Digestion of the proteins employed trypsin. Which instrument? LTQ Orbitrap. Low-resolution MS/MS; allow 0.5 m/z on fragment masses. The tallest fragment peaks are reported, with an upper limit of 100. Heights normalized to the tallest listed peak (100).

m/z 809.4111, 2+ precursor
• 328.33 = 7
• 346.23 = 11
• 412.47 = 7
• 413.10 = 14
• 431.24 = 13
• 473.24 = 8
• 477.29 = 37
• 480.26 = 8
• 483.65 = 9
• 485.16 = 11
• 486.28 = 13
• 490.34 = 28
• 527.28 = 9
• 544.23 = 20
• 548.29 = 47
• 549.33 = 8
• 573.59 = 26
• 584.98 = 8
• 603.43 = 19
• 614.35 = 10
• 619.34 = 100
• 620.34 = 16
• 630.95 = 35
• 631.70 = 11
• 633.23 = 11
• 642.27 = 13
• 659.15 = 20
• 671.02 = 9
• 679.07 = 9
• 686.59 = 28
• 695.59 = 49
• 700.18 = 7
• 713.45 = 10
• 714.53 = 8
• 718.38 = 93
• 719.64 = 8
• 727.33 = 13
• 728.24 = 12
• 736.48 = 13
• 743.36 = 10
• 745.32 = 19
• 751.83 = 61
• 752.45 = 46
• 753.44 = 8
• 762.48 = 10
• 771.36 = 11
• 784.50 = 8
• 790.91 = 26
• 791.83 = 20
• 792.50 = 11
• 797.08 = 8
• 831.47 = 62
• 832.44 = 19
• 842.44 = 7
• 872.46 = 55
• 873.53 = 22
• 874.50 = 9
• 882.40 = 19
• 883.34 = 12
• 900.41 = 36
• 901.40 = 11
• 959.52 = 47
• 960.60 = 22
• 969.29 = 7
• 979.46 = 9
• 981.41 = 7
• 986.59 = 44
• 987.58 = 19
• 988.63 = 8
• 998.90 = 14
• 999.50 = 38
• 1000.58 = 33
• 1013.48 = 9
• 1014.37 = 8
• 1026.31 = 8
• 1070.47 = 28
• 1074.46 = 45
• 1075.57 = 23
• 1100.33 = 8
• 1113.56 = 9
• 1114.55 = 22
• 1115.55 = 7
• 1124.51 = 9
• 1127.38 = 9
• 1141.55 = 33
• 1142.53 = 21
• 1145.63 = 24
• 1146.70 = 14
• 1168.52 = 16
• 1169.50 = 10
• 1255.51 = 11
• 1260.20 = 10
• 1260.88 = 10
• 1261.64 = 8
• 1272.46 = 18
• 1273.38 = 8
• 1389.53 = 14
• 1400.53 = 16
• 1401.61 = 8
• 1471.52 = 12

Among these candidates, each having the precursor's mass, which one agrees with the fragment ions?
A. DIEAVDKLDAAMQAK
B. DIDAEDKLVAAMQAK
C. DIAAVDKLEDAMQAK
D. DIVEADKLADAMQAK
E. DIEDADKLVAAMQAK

Final answer: E, DIEDADKLVAAMQAK.

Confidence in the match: near certain, 99%
Annotation:
328.33: y3-H2O
346.23: y3
473.24: b4
477.29: y4
480.26: y9^2
544.23: b5
548.29: y5
549.33: y5+i
619.34: y6
620.34: y6+i
630.95: y12^2
659.15: b6
695.59: y13^2
718.38: y7
751.83: y14^2
831.47: y8
832.44: y8+i
882.40: b8-H2O
883.34: b8-H2O+i
900.41: b8
901.40: b8+i
959.52: y9
960.60: y9+i
981.41: b9-H2O
999.50: b9
1070.47: b10
1074.46: y10
1075.57: y10+i
1113.56: a11
1124.51: b11-NH3
1141.55: b11
1142.53: b11+i
1145.63: y11
1146.70: y11+i